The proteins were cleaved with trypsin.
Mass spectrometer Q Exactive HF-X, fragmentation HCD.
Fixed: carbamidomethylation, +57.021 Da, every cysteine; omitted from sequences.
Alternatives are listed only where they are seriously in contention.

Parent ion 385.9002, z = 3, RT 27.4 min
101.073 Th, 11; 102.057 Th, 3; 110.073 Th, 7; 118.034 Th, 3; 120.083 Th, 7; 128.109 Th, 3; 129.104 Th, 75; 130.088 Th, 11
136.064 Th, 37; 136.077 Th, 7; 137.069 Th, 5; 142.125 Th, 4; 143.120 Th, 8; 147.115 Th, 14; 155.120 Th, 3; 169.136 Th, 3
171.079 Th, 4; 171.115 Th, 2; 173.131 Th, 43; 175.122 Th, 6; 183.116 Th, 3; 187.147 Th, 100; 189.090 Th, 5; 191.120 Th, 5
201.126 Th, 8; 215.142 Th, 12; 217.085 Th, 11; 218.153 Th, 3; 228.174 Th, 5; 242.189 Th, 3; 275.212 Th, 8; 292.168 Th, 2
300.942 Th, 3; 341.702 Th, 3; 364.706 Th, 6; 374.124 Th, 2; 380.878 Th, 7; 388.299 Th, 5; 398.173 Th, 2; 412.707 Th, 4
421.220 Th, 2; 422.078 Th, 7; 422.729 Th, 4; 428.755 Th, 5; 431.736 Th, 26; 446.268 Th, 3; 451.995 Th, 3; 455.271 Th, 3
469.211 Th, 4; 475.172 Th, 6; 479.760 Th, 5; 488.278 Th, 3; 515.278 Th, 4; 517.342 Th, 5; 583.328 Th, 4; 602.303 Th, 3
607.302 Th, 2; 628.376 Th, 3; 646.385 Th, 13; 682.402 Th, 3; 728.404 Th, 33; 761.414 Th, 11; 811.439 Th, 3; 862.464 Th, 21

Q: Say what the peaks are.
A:
129.10	y1-H2O
130.09	y1-NH3
147.12	y1
173.13	a2
183.12	b2-H2O
201.13	b2
242.19	y2-H2O
364.71	y7(2+)
398.17	internal PAND
428.76	y8(2+)
446.27	y4
469.21	internal PANDA
728.40	y7

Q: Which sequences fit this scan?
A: TVVKPANDAIK, almost certain

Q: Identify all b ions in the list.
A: b2.

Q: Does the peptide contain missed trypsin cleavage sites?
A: No, none.

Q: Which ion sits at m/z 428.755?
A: Peak at m/z 428.755, assigned y8(2+): the last 8 residues (KPANDAIK), charge 2+.

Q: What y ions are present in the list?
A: y1, y4, y7 and y8.